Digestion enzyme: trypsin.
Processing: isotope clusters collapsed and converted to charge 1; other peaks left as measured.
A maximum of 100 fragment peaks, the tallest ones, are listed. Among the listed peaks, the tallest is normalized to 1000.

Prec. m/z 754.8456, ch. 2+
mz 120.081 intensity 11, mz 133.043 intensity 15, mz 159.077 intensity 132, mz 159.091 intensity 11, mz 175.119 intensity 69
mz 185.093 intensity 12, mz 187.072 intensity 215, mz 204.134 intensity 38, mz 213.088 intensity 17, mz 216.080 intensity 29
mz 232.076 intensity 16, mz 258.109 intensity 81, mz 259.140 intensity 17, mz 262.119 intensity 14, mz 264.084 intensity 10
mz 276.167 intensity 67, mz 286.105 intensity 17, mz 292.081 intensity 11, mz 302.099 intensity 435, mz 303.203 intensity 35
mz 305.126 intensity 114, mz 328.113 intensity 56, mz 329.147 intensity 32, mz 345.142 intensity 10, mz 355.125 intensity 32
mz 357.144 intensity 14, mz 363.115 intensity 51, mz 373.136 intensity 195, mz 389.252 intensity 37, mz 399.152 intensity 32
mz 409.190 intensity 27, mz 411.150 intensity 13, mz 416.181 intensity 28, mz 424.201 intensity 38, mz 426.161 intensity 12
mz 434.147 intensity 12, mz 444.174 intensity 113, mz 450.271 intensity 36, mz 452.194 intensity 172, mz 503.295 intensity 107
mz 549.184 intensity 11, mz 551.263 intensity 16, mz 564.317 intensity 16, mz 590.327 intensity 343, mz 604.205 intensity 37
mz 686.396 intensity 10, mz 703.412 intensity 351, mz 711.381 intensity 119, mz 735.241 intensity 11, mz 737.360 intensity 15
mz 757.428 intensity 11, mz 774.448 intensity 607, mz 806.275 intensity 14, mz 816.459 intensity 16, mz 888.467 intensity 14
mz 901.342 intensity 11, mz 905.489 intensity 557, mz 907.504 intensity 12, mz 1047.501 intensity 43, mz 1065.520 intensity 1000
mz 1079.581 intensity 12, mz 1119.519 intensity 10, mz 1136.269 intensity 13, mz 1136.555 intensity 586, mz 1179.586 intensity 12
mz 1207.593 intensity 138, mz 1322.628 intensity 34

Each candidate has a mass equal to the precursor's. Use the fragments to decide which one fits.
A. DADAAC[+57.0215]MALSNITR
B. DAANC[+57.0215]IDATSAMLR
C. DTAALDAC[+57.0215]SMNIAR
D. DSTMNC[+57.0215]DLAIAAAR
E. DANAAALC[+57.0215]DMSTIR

Choice A, DADAAC[+57.0215]MALSNITR.

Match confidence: firm, 99%
Assigned peaks:
m/z 133.043: immonium C(cam)
m/z 159.077: a2
m/z 175.119: y1
m/z 187.072: b2
m/z 232.076: AC[+57.0215] internal
m/z 258.109: ADA internal
m/z 259.140: y2-NH3
m/z 264.084: C[+57.0215]M-CO internal
m/z 276.167: y2
m/z 292.081: C[+57.0215]M internal
m/z 302.099: b3
m/z 329.147: ADAA internal
m/z 345.142: a4
m/z 355.125: b4-H2O
m/z 363.115: AC[+57.0215]M internal
m/z 373.136: b4
m/z 389.252: y3
m/z 416.181: a5
m/z 426.161: b5-H2O
m/z 444.174: b5
m/z 503.295: y4
m/z 590.327: y5
m/z 604.205: b6
m/z 703.412: y6
m/z 735.241: b7
m/z 757.428: y7-NH3
m/z 774.448: y7
m/z 806.275: b8
m/z 888.467: y8-NH3
m/z 905.489: y8
m/z 1047.501: y9-H2O
m/z 1065.520: y9
m/z 1136.555: y10
m/z 1207.593: y11
m/z 1322.628: y12